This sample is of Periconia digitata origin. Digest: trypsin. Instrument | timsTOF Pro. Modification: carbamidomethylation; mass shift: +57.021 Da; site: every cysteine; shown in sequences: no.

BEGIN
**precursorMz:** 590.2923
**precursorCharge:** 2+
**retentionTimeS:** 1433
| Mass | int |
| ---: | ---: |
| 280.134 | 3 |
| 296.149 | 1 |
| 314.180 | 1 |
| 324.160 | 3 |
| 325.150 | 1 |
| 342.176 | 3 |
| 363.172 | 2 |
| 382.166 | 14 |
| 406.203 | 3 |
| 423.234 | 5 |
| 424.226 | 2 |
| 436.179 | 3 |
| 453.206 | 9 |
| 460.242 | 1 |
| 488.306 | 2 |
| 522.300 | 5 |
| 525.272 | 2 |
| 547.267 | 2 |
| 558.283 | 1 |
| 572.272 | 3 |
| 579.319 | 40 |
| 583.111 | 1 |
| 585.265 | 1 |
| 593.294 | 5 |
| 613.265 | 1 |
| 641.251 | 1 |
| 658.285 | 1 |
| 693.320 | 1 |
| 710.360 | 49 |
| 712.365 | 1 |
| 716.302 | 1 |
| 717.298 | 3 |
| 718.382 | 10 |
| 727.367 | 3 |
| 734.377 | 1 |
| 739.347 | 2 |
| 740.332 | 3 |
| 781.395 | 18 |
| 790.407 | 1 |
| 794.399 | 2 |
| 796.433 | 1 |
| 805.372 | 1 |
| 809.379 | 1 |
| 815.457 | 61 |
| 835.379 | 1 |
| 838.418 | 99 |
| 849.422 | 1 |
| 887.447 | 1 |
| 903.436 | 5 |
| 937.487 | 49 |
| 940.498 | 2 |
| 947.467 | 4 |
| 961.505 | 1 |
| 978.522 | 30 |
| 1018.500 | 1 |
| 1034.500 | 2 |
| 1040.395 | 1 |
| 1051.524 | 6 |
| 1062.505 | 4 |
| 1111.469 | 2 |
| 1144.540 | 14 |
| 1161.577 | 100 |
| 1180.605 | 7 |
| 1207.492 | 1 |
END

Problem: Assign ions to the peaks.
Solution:
- y3 +FTR, 423.234
- y4 +V, 522.300
- y5 +G, 579.319
- y6 +M, 710.360
- y7 +A, 781.395
- y8 +G, 838.418
- y9 +V, 937.487
- y10 +N, 1051.524
- b3 +QNV, 342.176
- b7, 658.285
- y3-NH3, 406.203
- y9-H2O(2+), 460.242
- y10-NH3, 1034.500
- b3-H2O, 324.160
- b3-NH3, 325.150
- b4-NH3, 382.166
- b5-NH3, 453.206
- b8-H2O, 739.347
- b8-NH3, 740.332
- a3, 314.180

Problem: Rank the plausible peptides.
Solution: QNVGAMGVFTR
Est. probability: 99%

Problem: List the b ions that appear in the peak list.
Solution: b3 and b7.

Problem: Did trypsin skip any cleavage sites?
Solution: None were missed.